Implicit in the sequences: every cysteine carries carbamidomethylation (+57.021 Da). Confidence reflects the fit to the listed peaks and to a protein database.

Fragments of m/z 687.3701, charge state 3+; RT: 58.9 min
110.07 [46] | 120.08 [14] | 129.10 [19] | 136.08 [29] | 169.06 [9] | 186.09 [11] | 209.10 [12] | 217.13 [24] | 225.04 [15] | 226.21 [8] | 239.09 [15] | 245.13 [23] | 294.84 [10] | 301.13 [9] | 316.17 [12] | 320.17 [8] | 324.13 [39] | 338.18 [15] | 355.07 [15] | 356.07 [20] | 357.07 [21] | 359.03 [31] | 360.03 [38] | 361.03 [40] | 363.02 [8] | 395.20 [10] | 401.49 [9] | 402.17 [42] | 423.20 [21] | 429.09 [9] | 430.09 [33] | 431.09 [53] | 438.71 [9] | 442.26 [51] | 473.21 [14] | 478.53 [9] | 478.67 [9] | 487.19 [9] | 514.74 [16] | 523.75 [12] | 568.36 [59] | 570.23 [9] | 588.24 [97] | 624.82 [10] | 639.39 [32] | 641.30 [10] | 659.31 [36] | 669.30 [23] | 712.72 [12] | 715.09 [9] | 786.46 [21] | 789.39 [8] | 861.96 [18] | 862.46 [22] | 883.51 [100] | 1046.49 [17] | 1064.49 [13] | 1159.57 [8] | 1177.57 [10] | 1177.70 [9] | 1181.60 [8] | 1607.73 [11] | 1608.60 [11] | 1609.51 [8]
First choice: SLHPPEQSSTLPFAPARPK
Conf.: 0.90
Chemical formula: C93H146N26O27
Calculated monoisotopic mass: 2059.0851 Da
Mass error: +1.6 ppm
Explained intensity: 37%
Bonds covered: 8 of 18
From protein: 3-methyl-2-oxobutanoate hydroxymethyltransferase (A0A0F7SLJ6)
Position in protein: 36-54
Taxon: Phaffia rhodozyma
Observed mass: 2059.088 Da
Order not fixed by the main ion series: S1-H3, P4-Q7, S9-T10, P15-K19
Peak annotations:
883.51: y8
568.36: y5
442.26: y8 2+
110.07: Imm-H
639.39: y6
862.46: y16 2+ iso1
786.46: y7
129.10: y1-H2O
861.96: y16 2+
1046.49: b10-H2O
338.18: b3
120.08: Imm-F
1064.49: b10
316.17: int. PFA
523.75: b10-H2O 2+
395.20: b7 2+
1177.57: b11
438.71: b8 2+
320.17: b3-H2O
789.39: b7
1159.57: b11-H2O

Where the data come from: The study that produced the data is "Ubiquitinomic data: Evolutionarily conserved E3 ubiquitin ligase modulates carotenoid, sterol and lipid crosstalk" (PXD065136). This one is from Phaffia rhodozyma. Experimental condition: strain: CBS 6938; material: cells; time: 12 h culture; extract: K-ε-GG ubiquitin remnant peptide enrichment. Peptides were produced with trypsin as the protease. The spectra come from Q Exactive HF-X, and fragmentation was by HCD.